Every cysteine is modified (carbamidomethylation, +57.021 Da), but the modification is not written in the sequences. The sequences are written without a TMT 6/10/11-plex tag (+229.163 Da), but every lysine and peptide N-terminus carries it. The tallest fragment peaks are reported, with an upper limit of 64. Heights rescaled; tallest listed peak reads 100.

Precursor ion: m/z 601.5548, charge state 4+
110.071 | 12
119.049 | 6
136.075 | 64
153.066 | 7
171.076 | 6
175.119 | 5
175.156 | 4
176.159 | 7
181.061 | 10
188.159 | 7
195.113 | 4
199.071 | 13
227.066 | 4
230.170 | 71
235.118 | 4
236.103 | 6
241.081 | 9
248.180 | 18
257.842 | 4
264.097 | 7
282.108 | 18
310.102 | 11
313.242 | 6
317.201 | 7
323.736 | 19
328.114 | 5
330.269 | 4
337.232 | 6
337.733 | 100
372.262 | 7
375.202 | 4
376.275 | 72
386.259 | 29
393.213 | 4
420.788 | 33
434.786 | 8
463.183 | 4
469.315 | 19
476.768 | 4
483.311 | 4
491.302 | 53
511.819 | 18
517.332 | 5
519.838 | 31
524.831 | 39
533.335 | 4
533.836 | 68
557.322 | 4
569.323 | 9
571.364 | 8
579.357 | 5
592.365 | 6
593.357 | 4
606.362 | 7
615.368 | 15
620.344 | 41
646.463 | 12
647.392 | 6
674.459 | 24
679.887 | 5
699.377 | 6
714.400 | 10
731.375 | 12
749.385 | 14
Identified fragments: [(136.075, "imm(Y)"), (195.113, "int. PP"), (230.170, "whole tag"), (317.201, "b1"), (337.733, "b2++"), (376.275, "y1"), (386.259, "b3++"), (393.213, "int. PPPT"), (434.786, "b4++"), (483.311, "b5++"), (491.302, "y2"), (524.831, "b6-H2O++"), (533.836, "b6++"), (606.362, "b7-H2O++"), (615.368, "b7++"), (620.344, "y3"), (646.463, "a2"), (674.459, "b2"), (679.887, "b8++"), (714.400, "b9-H3PO4++"), (731.375, "y4-H2O"), (749.385, "y4")]
Proposed sequence: SKPPPTYES[Phospho]EEEDK, 0.75 / SKPPPT[Phospho]YESEEEDK, 0.20
Protein's organism: Homo sapiens; Neutral mass: 2402.190 Da

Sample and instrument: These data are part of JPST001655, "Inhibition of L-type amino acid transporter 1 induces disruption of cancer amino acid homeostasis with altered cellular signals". The sample was sourced from Homo sapiens. The sample: material: biliary tract cancer cells; strain: KKU-100; time: 30 min; extract: Fe(III)-IMAC phosphopeptide enrichment. Proteins were cut into peptides with trypsin. The instrument used was Q Exactive.